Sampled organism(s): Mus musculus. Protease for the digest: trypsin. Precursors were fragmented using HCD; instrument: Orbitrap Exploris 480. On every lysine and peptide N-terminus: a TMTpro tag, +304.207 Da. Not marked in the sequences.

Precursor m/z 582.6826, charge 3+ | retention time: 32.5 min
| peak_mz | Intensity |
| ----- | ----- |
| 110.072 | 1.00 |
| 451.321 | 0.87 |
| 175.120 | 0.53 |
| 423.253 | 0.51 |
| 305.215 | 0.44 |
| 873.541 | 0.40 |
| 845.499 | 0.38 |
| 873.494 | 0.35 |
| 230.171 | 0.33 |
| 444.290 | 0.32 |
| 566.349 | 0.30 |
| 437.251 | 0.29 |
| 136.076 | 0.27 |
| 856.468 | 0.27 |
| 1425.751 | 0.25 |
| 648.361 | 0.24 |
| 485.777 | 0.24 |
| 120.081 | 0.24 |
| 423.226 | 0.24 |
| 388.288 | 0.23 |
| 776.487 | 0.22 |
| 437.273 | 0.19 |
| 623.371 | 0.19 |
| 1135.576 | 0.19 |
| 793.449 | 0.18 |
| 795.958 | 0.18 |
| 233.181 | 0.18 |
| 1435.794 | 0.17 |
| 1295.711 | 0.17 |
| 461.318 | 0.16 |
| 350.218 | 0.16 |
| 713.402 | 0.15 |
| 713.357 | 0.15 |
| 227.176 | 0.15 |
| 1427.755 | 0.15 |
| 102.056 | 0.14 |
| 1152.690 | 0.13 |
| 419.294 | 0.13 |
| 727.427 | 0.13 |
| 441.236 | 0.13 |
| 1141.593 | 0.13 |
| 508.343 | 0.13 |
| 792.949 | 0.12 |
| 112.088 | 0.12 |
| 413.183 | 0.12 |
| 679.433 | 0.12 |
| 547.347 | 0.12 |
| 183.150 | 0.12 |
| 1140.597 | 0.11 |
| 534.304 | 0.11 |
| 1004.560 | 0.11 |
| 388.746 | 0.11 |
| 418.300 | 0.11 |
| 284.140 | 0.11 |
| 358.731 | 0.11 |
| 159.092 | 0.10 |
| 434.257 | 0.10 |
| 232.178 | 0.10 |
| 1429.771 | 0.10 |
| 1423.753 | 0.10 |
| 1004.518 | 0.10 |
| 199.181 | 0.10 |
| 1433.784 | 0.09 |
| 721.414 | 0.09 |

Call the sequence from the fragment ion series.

Precursor m/z = 582.6826, charge = 3+, neutral mass = 1745.026 Da.

Reading from the C-terminal end, the y series starts at water plus a proton (19.018):
y1 451.321: +432.303 = K(+304.21)
y2 566.349: +115.028 = D
y3 679.433: +113.084 = L/I
y4 776.487: +97.054 = P
y5 873.541: +97.054 = P
Interval from the last y ion to the full peptide (MH+): 872.49 = unidentified residues

b ions read from the N-terminal end; the starting point is a proton (1.007):
b1 461.318: +460.311 = R with the terminal +304.21
b(n) 873.494: +412.176 = unidentified residues
b(n) 1295.711: +422.217 = unidentified residues
Delta (MH+ - H2O - last b): 432.31 = K(+304.21)

These singly charged ions give only part of the sequence: R[gap 412.176]PPLDK. L stands for leucine or isoleucine, which have the same mass.

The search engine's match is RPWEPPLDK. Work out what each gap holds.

412.176: PWE, 412.175 by calculation
Peptide mass: 1745.012 Da (calculated).

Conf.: confident
Matched peaks: 102.06 immonium E; 112.09 immonium R-NH3; 159.09 immonium W; 305.22 cleaved tag; 388.75 y4^2; 413.18 internal PWE; 423.23 internal PPLD; 437.25 b4^2; 437.27 y5^2; 451.32 y1; 461.32 b1; 485.78 b5^2; 534.30 b6^2; 566.35 y2; 648.36 b8^2; 679.43 y3; 727.43 b3-NH3; 776.49 y4; 845.50 a4; 856.47 b4-NH3; 873.49 b4; 873.54 y5; 1295.71 b8